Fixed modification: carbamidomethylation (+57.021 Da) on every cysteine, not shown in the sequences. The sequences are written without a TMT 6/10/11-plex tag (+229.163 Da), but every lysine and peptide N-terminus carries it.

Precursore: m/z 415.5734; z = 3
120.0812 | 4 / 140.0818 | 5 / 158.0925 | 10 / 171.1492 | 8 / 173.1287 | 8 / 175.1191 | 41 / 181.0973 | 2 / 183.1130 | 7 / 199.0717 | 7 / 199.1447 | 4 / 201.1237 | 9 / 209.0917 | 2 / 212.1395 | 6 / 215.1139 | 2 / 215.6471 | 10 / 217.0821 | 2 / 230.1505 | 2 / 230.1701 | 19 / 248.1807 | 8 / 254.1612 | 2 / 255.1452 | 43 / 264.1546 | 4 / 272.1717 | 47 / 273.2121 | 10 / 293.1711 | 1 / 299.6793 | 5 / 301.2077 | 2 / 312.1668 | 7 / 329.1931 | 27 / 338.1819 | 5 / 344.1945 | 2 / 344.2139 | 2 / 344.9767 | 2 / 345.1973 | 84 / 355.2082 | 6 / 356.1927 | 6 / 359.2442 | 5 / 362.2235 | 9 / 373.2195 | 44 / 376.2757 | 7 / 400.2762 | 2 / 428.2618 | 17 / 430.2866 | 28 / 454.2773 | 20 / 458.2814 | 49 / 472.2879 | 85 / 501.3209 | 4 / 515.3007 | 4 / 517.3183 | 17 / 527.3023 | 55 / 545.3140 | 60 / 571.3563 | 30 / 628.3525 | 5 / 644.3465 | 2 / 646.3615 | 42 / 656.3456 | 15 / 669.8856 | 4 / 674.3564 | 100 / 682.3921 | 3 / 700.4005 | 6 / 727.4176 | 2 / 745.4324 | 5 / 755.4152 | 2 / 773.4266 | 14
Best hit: DISEVVTPR (high)
PTMs: only the fixed ones; Calculated monoisotopic mass: 1243.6975 Da; Precursor mass error: +0.7 ppm; Intensity explained: 84%; Bonds covered: 8 of 8; Protein match: Complement factor B (CFB, P00751); Residues: 671-679; Protein's organism: Homo sapiens; Observed mass: 1243.698 Da
What each peak is:
| m/z | ion |
|---|---|
| 158.0925 | y1-NH3 |
| 171.1492 | VV-CO internal |
| 173.1287 | IS-CO internal |
| 175.1191 | y1 |
| 183.1130 | IS-H2O internal |
| 199.0717 | SE-H2O internal |
| 199.1447 | VV internal |
| 201.1237 | IS internal |
| 217.0821 | SE internal |
| 230.1701 | intact tag |
| 254.1612 | y2-H2O |
| 255.1452 | y2-NH3 |
| 272.1717 | y2 |
| 345.1973 | b1 |
| 355.2082 | y3-H2O |
| 356.1927 | y3-NH3 |
| 373.2195 | y3 |
| 430.2866 | a2 |
| 454.2773 | y4-H2O |
| 458.2814 | b2 |
| 472.2879 | y4 |
| 517.3183 | a3 |
| 527.3023 | b3-H2O |
| 545.3140 | b3 |
| 571.3563 | y5 |
| 646.3615 | a4 |
| 656.3456 | b4-H2O |
| 674.3564 | b4 |
| 682.3921 | y6-H2O |
| 700.4005 | y6 |
| 745.4324 | a5 |
| 755.4152 | b5-H2O |
| 773.4266 | b5 |

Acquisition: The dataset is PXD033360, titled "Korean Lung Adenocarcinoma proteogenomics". Sample organism: Homo sapiens. Conditions of this sample: material: lung tissue; clinical group: never-smoker lung adenocarcinoma without EGFR or ALK alteration; extract: tryptic peptides, high-pH reversed-phase fraction, global proteome; fraction: 12. The proteins underwent trypsin digestion. The instrument was Q Exactive, and the fragmentation method was HCD.